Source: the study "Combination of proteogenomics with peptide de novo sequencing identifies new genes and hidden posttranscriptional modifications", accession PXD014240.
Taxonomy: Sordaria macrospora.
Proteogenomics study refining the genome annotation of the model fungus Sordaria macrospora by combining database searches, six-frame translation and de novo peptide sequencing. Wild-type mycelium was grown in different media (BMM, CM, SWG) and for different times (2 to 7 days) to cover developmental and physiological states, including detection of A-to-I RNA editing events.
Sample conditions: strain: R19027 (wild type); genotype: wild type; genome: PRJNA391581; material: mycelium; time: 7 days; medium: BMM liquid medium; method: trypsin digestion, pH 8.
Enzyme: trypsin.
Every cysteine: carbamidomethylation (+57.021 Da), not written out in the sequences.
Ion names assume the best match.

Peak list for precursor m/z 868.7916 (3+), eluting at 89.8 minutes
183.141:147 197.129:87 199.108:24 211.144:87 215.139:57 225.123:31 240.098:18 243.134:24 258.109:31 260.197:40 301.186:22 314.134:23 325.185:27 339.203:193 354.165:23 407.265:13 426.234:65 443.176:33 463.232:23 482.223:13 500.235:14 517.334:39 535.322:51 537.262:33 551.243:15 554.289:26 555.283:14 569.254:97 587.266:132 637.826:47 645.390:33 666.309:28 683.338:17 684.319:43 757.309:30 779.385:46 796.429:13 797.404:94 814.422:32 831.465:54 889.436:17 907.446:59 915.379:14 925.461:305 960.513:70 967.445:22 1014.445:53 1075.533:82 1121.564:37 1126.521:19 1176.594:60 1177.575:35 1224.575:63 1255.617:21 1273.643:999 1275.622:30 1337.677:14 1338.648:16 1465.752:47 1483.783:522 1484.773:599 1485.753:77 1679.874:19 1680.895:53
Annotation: int PV at 197.129, int PT at 199.108, int PL at 211.144, a2 at 215.139, b2-H2O at 225.123, int EQ-H2O at 240.098, b2 at 243.134, int EQ at 258.109, y2 at 260.197, int PTD at 314.134, int QPV at 325.185, int PLQ at 339.203, b3-H2O at 354.165, int PVPL at 407.265, int QSPL at 426.234, int PTDE at 443.176, b4-H2O at 482.223, b4 at 500.235, y5 at 517.334, int PLQPV at 535.322, b5-H2O at 569.254, b5 at 587.266, y6 at 645.390, b6-H2O at 666.309, b6 at 684.319, int PTDEWQ at 757.309, b7-H2O at 779.385, b7 at 797.404, y7 at 831.465, b8-H2O at 907.446, b8 at 925.461, y8 at 960.513, y9 at 1075.533, y10 at 1176.594, y11 at 1273.643, y13-H2O at 1465.752, y13 at 1483.783
First choice: EIEQSPLQPVPLPTDEWQSAVLK [secure, 99%]
Modified residues: none; Elemental formula: C118H186N28O38; Precursor mass error: +1.8 ppm; Backbone bonds with an ion: 15 of 22; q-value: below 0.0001; Protein's organism: Sordaria macrospora; Neutral mass: 2603.353 Da; Order taken from the database: E1-I2, E3-Q4, P9-V10, P11-L12, S19-V21, L22-K23